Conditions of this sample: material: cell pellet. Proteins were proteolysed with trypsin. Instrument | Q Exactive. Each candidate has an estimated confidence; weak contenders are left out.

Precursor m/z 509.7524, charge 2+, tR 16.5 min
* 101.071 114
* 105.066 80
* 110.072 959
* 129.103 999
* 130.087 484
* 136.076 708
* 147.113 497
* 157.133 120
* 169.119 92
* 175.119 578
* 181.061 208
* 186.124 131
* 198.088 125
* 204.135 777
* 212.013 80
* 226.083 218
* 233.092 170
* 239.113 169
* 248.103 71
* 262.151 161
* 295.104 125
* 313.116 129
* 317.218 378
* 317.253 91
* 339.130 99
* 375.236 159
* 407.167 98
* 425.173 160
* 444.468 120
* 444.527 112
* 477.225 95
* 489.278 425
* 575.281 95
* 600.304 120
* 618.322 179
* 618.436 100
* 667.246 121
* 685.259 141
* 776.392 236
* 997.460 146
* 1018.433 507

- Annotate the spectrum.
  * 175.119 = y1
* 489.278 = y4
* 776.392 = y7
* 226.083 = b2-NH3
* 618.322 = y5
* 262.151 = y2
* 375.236 = y3
* 313.116 = b3-NH3
* 101.071 = a1

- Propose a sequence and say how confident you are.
  QNSAENISR
Posterior probability: 99%
Alternative assignments: none